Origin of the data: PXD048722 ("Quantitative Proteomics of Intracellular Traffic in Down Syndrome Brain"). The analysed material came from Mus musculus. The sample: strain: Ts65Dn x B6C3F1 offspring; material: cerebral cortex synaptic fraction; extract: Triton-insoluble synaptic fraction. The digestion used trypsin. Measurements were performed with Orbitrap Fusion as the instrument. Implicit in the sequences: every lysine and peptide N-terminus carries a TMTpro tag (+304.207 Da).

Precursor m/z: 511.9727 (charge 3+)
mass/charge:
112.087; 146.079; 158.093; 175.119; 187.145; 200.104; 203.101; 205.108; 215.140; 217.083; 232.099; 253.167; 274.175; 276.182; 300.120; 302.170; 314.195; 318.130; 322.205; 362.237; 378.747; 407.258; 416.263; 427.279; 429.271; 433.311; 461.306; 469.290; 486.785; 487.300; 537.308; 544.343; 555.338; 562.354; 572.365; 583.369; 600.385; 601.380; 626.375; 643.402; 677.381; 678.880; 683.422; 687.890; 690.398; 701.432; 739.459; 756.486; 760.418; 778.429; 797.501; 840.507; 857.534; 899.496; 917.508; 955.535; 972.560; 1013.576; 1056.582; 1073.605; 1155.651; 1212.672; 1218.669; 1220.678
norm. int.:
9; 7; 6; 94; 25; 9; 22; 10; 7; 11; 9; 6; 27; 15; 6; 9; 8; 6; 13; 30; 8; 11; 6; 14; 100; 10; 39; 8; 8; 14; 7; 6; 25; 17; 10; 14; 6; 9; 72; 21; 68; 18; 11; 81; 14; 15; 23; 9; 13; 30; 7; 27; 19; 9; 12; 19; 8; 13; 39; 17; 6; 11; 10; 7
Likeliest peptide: GVTDTLAQIRR (confidence 0.99)
Calculated monoisotopic mass: 1532.8959 Da
Matched intensity: 69%
Cleavages seen: 8 of 10
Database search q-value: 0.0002
Neutral mass: 1532.896 Da
Labelled peaks: y1 +R 175.12 | y4 +QIR 572.37 | y5 +A 643.40 | y5^2+ 322.21 | y6 +L 756.49 | y6^2+ 378.75 | y7 +T 857.53 | y7^2+ 429.27 | y8 +D 972.56 | y8^2+ 486.79 | y9 +T 1073.61 | y9^2+ 537.31 | b1 +G 362.24 | b2 +V 461.31 | b3 +T 562.35 | b4 +D 677.38 | b5 +T 778.43 | y1-17 158.09 | y2-17 314.20 | y3-17 427.28 | y4-17 555.34 | y5-17 626.38 | y6-17 739.46 | y7-17 840.51 | y8-17 955.54 | y9-17 1056.58 | y10-17 1155.65 | b3-18 544.34 | b5-18 760.42 | a2 433.31 | internal TL-28 187.15 | internal AQ 200.10 | internal TL 215.14 | internal TD 217.08 | internal TDT-18 300.12 | internal TDT 318.13 | internal AQIR 469.29 | imm. R-17 112.09